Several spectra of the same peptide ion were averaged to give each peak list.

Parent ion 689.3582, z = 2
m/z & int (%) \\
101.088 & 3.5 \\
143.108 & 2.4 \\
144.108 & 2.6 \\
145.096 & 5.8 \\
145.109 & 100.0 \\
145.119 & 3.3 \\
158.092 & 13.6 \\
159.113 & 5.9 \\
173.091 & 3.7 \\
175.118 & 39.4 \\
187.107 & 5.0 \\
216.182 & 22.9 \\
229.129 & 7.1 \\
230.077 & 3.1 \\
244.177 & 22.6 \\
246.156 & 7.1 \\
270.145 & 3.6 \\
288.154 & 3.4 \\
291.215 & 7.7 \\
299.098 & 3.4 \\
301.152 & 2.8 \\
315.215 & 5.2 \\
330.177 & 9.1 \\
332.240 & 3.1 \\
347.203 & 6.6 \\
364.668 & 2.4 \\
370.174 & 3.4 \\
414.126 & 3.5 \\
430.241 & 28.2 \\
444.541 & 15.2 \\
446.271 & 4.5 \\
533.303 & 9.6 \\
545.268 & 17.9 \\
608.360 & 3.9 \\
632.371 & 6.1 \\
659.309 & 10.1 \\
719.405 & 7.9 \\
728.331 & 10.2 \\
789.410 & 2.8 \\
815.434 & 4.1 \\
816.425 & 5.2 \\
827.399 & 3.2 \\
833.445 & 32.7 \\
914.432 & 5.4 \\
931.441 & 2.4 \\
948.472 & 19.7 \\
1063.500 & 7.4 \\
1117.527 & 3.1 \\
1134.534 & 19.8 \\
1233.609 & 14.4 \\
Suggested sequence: (+144.10)-VADDNSVSVTAR (0.99)
PTMs: an iTRAQ 4-plex tag on the N-terminus
Molecular formula: C53[13C]3H96N17[15N]O22
Bond coverage: 11 of 11
Source protein: Alpha-amylase 3, chloroplastic (AMY3, Q94A41)
Residues: 272-283
Species: Arabidopsis thaliana
Order taken from the database: none
Annotated peaks: cleaved tag = 145.109 | y1 = 175.118 | y8 = 833.445 | b3 = 430.241 | a1 = 216.182 | b1 = 244.177 | y11 = 1134.534 | y9 = 948.472 | b4 = 545.268 | y1-NH3 = 158.092 | b6-H2O = 728.331 | b5 = 659.309 | y5 = 533.303 | y3-NH3 = 330.177 | y7 = 719.405 | y10 = 1063.500 | y2 = 246.156 | y2-NH3 = 229.129 | y3 = 347.203 | y6 = 632.371 | internal SV-CO = 159.113 | internal TA-CO = 145.096 | b8-H2O = 914.432 | y8-NH3 = 816.425 | b2 = 315.215 | internal SV = 187.107 | y4 = 446.271 | y8-H2O = 815.434 | internal TA = 173.091 | internal SVT-H2O = 270.145 | internal SVT = 288.154 | b7-H2O = 827.399 | internal DN = 230.077 | internal NSV = 301.152 | y9-NH3 = 931.441

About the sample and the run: Organism of origin: Arabidopsis thaliana. Spectra were acquired by HCD fragmentation.